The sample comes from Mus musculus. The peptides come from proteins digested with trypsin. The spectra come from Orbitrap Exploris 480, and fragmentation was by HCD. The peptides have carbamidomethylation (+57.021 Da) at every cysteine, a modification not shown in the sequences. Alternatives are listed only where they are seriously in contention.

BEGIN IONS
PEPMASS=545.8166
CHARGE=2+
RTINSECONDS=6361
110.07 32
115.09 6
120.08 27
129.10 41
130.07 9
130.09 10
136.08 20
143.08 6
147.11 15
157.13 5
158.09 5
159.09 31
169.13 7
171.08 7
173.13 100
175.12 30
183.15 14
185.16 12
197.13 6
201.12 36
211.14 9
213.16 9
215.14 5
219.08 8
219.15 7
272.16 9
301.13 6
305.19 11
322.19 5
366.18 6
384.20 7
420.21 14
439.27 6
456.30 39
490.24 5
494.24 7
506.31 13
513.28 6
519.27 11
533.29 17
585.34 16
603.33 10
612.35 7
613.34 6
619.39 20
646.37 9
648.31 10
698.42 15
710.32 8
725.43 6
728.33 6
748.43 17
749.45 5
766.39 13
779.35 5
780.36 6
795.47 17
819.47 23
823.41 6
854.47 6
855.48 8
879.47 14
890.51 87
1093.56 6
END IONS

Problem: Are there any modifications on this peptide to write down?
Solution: The answer is no.

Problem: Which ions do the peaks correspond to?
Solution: 175.12 [y1], 322.19 [y2], 506.31 [y4], 619.39 [y5], 748.43 [y6], 819.47 [y7], 890.51 [y8], 201.12 [b2], 272.16 [b3], 158.09 [y1-NH3], 173.13 [a2], 120.08 [immonium F]

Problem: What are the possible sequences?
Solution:
- TVAAELAIFR | 99%
Probable co-eluting peptide: LDHQFSLPLEPALR [z=3] - 494.24 [b4], 585.34 [y5], 698.42 [y6], 728.33 [b6], 795.47 [y7]